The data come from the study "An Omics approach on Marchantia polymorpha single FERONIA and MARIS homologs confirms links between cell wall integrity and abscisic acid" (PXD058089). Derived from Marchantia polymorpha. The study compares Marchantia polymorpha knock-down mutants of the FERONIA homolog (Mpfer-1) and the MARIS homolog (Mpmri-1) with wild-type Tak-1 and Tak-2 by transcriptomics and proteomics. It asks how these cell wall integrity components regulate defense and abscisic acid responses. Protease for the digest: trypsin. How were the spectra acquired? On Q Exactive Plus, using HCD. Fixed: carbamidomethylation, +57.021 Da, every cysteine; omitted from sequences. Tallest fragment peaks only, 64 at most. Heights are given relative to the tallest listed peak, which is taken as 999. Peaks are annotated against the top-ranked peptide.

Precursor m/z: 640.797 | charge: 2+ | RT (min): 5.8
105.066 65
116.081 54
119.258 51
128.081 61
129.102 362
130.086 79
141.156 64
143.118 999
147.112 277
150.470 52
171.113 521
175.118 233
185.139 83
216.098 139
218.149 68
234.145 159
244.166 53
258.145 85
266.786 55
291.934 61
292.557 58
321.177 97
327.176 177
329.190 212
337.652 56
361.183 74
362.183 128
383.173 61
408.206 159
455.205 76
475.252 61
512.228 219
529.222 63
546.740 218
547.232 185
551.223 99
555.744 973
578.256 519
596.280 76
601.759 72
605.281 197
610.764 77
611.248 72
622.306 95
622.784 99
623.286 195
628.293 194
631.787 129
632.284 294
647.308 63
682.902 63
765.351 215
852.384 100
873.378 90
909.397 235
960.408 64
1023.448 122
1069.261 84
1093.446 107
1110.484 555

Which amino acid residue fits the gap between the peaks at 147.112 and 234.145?
The distance between the peaks is 87.033, which fits the residue mass of serine (S), 87.032.

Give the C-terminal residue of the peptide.
K, that is, lysine.

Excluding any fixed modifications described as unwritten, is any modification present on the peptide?
No reportable modification.

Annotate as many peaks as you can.
y1+	147.112
y2+	234.145
y3+	321.177
y4+	408.206
y6+	628.293
y7+	765.351
y8+	852.384
y9+	909.397
y9++	455.205
y10+	1023.448
y10++	512.228
y11+	1110.484
y11++	555.744
y12++	605.281
b2+	171.113
b3+	258.145
b9+	873.378
b10+	960.408
y1-H2O+	129.102
y1-NH3+	130.086
y11-NH3+	1093.446
y11-H2O++	546.740
y11-NH3++	547.232
y12-H2O++	596.280
a2+	143.118
precursor-H2O++	631.787
precursor-NH3++	632.284

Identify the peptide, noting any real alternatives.
1) AVSNGSHGYSSSK (99%)

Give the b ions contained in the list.
b2, b3, b9 and b10.

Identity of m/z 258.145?
The signal at m/z 258.145 is annotated b3+: the first 3 residues (AVS), charge 1+.

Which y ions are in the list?
y1, y2, y3, y4, y6, y7, y8, y9, y10, y11 and y12.

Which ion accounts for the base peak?
The m/z 143.118 peak is a2+, meaning the first 2 residues (AV), charge 1+, minus CO.